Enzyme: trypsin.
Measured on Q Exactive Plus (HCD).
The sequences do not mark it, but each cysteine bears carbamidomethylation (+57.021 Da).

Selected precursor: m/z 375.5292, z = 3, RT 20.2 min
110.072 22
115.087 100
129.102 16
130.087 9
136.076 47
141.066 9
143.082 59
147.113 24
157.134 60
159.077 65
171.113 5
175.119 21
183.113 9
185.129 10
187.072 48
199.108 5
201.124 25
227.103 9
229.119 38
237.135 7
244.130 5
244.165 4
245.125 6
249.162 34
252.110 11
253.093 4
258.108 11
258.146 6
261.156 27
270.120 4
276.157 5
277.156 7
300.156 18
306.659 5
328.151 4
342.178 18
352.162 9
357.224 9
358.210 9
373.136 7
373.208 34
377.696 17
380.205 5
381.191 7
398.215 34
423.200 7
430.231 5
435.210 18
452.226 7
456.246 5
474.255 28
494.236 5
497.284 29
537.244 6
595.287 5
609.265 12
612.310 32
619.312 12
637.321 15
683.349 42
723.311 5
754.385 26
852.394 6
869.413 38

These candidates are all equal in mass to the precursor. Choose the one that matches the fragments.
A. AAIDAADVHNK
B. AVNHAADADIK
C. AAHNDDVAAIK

Option A, AAIDAADVHNK. Count of matched b and y ions: 13 for A, 2 for B and 3 for C.

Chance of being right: 99%
Fragment matches:
- 147.11: y1
- 261.16: y2
- 398.22: y3
- 497.28: y4
- 612.31: y5
- 306.66: y5^2+
- 683.35: y6
- 342.18: y6^2+
- 754.39: y7
- 377.70: y7^2+
- 869.41: y8
- 435.21: y8^2+
- 143.08: b2
- 129.10: y1-H2O
- 130.09: y1-NH3
- 244.13: y2-NH3
- 380.21: y3-H2O
- 381.19: y3-NH3
- 595.29: y5-NH3
- 852.39: y8-NH3
- 115.09: a2
- 157.13: int. AI-CO
- 159.08: int. DA-CO
- 185.13: int. AI
- 187.07: int. DA
- 201.12: int. ID-CO
- 229.12: int. ID
- 237.14: int. VH
- 252.11: int. HN
- 258.11: int. DAA
- 300.16: int. AID
- 352.16: int. DVH
- 373.14: int. DAAD
- 423.20: int. ADVH
- 110.07: immonium H